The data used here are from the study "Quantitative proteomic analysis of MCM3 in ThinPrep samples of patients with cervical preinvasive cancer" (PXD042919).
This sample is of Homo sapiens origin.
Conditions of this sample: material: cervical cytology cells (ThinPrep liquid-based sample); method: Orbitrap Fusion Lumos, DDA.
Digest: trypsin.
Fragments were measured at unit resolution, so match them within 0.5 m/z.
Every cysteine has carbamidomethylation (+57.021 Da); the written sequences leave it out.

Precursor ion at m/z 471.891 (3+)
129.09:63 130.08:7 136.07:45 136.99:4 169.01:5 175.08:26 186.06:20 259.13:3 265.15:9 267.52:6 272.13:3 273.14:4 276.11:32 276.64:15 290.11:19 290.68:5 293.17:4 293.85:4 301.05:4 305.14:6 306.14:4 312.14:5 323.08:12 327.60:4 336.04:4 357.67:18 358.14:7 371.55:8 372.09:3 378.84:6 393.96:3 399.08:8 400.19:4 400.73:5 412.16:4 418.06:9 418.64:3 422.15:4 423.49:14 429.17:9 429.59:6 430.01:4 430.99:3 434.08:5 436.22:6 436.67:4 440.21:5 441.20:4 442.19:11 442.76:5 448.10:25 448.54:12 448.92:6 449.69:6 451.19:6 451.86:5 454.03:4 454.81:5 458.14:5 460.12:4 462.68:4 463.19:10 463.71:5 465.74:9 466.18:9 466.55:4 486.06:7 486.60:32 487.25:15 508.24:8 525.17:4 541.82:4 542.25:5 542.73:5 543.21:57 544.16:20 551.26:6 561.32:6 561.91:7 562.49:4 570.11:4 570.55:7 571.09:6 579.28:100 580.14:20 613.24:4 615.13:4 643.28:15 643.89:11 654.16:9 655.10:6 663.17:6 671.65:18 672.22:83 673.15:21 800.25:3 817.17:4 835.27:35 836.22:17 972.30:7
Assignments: [(175.08, "y1+ +R"), (312.14, "y2+ +H"), (399.08, "y3+ +S"), (543.21, "y5+ +GS"), (835.27, "y7+ +YE"), (418.06, "y7++"), (972.30, "y8+ +H"), (486.60, "y8++"), (643.28, "y11++ +KGQ"), (671.65, "y12++ +G"), (448.54, "y12+++"), (442.19, "b5+"), (290.11, "b6++ +H"), (371.55, "b7++ +Y"), (508.24, "b10++ +EGS"), (129.09, "b2+ or b3++"), (579.28, "b6+ or y10++"), (466.18, "precursor-H2O+++"), (136.07, "imm Y"), (544.16, "y5+ 13C"), (836.22, "y7+ 13C")]
Proposed peptide: AGKGQHYEGSSHR (confidence 99%)
Formula: C58H88N22O20
Theoretical neutral mass: 1412.6545 Da
Matched intensity: 46%
Organism: Homo sapiens
Precursor neutral mass: 1412.651 Da